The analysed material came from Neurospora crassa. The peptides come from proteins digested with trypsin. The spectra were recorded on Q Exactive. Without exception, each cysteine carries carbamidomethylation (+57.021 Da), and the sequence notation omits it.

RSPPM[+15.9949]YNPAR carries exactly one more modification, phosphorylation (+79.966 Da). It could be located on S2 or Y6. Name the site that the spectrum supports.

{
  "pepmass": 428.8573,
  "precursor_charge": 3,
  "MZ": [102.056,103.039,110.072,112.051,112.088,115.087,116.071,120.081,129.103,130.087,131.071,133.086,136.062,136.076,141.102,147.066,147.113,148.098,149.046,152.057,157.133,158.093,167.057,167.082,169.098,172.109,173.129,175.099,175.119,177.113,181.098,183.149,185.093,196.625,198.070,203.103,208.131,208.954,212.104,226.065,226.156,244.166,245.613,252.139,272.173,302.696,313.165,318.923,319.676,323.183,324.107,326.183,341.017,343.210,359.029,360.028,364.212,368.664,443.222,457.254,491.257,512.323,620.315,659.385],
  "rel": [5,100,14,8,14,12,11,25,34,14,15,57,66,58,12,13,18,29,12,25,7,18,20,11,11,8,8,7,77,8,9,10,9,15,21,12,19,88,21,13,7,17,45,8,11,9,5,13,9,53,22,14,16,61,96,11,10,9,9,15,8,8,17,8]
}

The signal assigned to b2 at 324.107 and y5 at 620.315 is compatible with S2 and not with Y6. The modification is assigned to S2: RS[+79.9663]PPM[+15.9949]YNPAR.

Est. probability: 99%
Peak labels: 112.088 = R-NH3 immonium | 136.076 = Y immonium | 158.093 = y1-NH3 | 172.109 = y3(2+) | 175.119 = y1 | 323.183 = b3-H3PO4 | 324.107 = b2 | 326.183 = y3-NH3 | 343.210 = y3 | 457.254 = y4 | 620.315 = y5